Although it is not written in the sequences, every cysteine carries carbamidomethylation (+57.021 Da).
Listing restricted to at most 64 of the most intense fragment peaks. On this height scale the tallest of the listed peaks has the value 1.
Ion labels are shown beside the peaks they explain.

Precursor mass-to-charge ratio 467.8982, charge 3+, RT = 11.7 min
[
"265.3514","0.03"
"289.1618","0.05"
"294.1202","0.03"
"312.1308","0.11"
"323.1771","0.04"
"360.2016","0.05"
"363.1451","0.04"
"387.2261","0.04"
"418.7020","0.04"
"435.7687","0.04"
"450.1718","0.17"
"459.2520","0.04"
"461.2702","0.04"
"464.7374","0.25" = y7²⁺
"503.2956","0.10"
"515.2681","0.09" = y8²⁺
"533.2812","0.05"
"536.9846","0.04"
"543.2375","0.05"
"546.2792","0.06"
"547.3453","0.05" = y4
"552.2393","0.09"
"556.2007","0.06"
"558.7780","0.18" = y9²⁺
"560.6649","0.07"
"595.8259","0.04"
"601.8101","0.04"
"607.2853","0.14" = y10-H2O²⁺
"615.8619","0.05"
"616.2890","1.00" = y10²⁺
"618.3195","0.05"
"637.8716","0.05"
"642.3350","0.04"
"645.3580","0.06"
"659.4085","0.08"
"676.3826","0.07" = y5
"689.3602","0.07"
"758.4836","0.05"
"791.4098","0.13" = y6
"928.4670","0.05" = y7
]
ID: GIDSTHDEMLRK - 99%
Elemental formula: C57H96N18O21S
Monoisotopic mass: 1400.6718 Da
Mass error: +0.7 ppm
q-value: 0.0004
Source protein: PspA/IM30 family protein (MXAN_5703, Q1D0I2)
Residues: 161-172
Protein's organism: Myxococcus xanthus
Measured neutral mass: 1400.673 Da
Cleavage: one end was not made by the enzyme

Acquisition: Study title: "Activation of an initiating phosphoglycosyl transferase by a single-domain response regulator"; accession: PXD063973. Origin (species): Myxococcus xanthus DK 1622. Experimental condition: strain: DK1622 background; material: cells. Peptides were produced with trypsin as the protease. Recorded with HCD fragmentation (instrument: Orbitrap Exploris 480).